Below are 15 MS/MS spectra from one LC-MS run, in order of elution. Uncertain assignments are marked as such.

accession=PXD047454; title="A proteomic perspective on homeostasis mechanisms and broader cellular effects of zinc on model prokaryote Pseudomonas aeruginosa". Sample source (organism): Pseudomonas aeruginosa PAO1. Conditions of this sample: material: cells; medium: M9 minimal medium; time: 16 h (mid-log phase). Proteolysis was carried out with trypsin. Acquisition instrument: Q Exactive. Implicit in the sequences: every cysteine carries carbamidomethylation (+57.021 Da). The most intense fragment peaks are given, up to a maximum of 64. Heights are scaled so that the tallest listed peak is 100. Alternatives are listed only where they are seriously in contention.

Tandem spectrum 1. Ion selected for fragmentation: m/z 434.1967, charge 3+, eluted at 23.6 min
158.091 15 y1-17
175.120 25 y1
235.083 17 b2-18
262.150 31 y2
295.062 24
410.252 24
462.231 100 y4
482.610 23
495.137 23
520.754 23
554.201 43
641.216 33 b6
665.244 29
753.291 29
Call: HDDSGEVVAESR, probability 0.90
Modified residues: none; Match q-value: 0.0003; Order not shown by the fragments: H1-E6, A9-E10

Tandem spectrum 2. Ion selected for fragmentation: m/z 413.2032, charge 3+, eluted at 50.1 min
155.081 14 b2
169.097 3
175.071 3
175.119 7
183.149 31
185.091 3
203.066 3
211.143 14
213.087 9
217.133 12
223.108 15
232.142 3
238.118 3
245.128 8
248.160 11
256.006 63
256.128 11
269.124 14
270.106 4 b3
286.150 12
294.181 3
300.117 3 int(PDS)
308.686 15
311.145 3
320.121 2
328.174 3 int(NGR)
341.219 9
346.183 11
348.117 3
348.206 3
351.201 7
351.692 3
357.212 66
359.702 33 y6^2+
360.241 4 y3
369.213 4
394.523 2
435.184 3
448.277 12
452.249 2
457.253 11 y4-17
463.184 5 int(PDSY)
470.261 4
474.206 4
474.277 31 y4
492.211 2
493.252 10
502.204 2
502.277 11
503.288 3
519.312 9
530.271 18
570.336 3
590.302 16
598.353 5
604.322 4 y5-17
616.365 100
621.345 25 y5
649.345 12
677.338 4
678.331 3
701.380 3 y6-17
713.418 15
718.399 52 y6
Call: GPDSYPFNGRK, probability 0.99
Modified residues: none; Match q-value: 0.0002; Order not shown by the fragments: G1-P2, S4-Y5, G9-K11

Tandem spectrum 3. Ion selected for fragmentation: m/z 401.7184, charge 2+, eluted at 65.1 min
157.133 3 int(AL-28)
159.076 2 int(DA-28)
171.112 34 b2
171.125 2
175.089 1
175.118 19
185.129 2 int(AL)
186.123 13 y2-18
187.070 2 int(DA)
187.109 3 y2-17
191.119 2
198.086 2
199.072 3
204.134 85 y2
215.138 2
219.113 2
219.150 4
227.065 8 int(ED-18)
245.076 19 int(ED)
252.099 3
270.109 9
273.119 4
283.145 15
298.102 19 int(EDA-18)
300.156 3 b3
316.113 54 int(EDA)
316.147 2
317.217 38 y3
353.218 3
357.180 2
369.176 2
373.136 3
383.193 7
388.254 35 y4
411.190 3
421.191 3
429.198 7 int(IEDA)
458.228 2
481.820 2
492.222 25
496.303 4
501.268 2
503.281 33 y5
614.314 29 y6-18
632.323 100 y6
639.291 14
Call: GIEDALGK, probability 0.99
Modified residues: none; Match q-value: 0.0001; Order not shown by the fragments: G1-I2, G7-K8

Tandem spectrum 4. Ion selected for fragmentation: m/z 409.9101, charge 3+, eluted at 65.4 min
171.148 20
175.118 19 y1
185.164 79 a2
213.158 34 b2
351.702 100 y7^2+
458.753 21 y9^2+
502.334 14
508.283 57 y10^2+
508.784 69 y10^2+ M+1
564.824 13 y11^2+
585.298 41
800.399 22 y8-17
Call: VLVVDGGGSLRR, probability 0.90
Modified residues: none; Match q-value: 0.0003; Order not shown by the fragments: V4-D5, G6-R11

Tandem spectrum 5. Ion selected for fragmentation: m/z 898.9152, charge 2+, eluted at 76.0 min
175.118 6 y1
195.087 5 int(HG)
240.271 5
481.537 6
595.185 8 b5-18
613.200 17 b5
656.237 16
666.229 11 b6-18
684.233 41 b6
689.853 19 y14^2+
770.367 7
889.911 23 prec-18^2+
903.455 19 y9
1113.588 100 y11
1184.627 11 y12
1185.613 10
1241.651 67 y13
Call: EECHGAPLGADEIAATR, probability 0.90
Modified residues: only the fixed ones; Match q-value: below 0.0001; Order not shown by the fragments: E1-C3, P7-L8, G9-T16

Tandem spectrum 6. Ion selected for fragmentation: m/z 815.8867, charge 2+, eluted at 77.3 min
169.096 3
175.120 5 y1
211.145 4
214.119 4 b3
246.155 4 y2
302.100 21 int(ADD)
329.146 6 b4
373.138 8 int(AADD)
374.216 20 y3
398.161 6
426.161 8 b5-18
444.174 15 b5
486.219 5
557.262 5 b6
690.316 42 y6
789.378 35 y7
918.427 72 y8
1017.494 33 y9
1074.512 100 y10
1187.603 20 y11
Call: AAADDLGVEVSNDQAR, probability 0.99
Modified residues: none; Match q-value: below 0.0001; Order not shown by the fragments: S11-D13

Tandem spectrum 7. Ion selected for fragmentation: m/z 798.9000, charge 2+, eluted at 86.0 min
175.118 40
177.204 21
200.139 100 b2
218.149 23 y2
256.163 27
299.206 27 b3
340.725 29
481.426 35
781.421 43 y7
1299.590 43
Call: AKVECEVAEISYAK, probability 0.90
Modified residues: only the fixed ones; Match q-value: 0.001; Order not shown by the fragments: A1-K2, E4-V7, A8-Y12, A13-K14

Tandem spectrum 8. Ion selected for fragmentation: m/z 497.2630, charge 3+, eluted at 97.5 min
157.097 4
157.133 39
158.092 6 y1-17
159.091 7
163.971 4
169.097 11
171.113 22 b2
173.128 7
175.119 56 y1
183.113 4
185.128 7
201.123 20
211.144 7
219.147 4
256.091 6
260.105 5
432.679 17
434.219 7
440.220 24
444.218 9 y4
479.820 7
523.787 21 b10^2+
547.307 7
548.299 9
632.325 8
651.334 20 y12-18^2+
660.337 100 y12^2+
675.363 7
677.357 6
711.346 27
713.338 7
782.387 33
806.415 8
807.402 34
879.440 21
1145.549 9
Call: AVGSEVSLFRPGDR, probability 0.60

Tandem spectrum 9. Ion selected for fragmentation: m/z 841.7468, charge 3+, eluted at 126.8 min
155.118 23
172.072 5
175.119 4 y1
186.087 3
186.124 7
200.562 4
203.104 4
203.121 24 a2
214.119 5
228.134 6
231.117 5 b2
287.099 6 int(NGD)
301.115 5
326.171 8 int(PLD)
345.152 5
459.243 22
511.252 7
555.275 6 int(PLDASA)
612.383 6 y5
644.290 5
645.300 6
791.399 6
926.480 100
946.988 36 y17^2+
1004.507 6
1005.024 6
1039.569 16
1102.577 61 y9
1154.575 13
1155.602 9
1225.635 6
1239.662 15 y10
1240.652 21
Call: VMNGDNPLDASAVHPETYPLVQR, probability 0.90
Modified residues: none; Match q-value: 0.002; Order not shown by the fragments: V1-M2, N3-N6, P7-V13, P15-Y18, P19-Q22

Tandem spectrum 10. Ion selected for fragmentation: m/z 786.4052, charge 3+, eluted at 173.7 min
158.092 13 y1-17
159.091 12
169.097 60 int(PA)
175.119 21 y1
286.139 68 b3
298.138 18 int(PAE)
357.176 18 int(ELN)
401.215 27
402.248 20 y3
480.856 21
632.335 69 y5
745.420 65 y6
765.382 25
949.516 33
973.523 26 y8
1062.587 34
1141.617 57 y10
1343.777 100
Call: GDIVAIDGKDMTPAEVLTELNR, probability 0.90
Modified residues: none; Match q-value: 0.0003; Order not shown by the fragments: G1-I3, V4-T12, P13-A14, E15-V16, T18-E19, L20-N21

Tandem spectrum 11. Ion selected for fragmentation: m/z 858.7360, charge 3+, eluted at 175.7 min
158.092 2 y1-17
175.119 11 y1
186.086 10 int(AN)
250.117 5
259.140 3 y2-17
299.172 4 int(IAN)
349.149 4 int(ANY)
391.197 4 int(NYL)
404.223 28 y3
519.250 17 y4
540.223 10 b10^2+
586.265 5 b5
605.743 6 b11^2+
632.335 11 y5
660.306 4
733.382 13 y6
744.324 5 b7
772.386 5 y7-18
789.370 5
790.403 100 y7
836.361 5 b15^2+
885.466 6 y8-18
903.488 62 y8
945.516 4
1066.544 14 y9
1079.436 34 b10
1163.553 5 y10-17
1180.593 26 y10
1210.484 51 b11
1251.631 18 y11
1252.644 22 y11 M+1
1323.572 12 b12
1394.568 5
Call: AFEHTSAYDGMIANYLGTIDQTR, probability 0.99
Modified residues: none; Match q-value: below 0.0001; Order not shown by the fragments: A1-T5, S6-A7, Y8-G10, Q21-T22

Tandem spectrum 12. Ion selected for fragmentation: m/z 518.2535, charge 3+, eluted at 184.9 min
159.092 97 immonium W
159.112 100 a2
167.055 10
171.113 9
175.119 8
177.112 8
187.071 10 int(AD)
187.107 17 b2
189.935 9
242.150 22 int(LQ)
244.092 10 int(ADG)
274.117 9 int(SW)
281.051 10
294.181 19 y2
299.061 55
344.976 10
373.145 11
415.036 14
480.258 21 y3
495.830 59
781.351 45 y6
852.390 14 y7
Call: SVLQSWADGEWFK, probability 0.90
Modified residues: none; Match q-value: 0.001; Order not shown by the fragments: S1-V2, L3-W6, D8-E10, F12-K13

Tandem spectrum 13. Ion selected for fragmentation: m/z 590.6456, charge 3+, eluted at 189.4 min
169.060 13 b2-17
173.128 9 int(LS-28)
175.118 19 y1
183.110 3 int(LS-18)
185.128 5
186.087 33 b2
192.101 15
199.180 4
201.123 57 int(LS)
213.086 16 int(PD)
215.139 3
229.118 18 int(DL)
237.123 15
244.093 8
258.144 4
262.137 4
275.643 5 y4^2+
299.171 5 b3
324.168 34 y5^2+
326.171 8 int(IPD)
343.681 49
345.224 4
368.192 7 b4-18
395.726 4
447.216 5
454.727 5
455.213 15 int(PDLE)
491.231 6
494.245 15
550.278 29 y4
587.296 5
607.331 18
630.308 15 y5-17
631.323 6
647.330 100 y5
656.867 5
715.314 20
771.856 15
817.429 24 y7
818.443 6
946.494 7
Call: GQLSIPDLEGLPPMFR, probability 0.90
Modified residues: none; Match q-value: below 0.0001; Order not shown by the fragments: G1-Q2, S4-E9, G10-L11, P13-F15

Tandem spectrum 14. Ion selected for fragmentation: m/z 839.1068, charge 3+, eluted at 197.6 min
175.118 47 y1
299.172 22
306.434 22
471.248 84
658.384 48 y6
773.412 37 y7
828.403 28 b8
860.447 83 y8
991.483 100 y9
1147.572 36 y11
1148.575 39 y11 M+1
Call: QTASETPIIVLSGAGVMSDAVEALR, probability 0.90
Modified residues: none; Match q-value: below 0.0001; Order not shown by the fragments: Q1-I8, I9-A14, G15-V16, A20-L24

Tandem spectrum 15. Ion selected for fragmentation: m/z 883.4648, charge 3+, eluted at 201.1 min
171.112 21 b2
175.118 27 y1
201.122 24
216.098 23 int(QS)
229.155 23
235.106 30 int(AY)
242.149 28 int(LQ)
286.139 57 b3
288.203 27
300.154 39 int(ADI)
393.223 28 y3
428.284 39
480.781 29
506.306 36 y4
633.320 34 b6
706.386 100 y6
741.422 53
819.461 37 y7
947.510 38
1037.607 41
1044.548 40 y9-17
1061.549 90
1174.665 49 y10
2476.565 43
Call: VADIAYLQQSQQEINQLEALFAR, probability 0.90
Modified residues: none; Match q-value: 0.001; Order not shown by the fragments: V1-A2, I4-Y6, L7-E13, I14-Q16, E18-A19, F21-A22